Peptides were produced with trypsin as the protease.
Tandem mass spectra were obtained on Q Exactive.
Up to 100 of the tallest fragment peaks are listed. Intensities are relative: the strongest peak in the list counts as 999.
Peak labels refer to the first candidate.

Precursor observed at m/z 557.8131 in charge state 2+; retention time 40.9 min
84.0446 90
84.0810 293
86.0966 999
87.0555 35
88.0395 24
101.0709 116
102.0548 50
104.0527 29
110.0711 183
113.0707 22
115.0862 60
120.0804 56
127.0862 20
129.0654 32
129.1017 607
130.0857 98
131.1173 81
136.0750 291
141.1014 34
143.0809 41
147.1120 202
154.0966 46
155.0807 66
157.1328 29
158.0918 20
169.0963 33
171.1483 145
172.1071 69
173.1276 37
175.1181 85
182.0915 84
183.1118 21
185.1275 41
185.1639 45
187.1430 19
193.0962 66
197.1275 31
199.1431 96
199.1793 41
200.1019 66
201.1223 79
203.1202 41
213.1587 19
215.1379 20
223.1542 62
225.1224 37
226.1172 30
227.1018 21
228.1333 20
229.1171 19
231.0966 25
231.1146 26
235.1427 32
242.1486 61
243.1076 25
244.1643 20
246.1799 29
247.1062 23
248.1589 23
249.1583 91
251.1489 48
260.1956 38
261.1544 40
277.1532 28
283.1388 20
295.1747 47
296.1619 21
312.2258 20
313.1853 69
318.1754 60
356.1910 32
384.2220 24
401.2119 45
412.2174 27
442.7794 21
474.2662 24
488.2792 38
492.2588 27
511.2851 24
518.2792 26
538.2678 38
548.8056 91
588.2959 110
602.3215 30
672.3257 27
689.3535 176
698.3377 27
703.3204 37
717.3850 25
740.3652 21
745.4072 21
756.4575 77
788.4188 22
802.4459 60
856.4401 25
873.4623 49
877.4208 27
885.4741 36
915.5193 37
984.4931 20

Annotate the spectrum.
84.0446 Imm-Q-NH3, 84.0810 Imm-K-NH3, 86.0966 Imm-L/I, 87.0555 Imm-N, 101.0709 a1, 129.1017 y1-H2O, 130.0857 y1-NH3, 147.1120 y1, 172.1071 a2, 182.0915 b2-H2O, 200.1019 b2, 228.1333 int GLG, 261.1544 y2, 295.1747 b3-H2O, 296.1619 b3-NH3, 313.1853 b3, 318.1754 y3, 488.2792 y5, 548.8056 precursor-H2O++, 602.3215 y6, 672.3257 y7-NH3, 689.3535 y7, 915.5193 y9

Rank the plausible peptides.
QALISNGLGNK
P(correct): 0.99

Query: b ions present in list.
b2 and b3.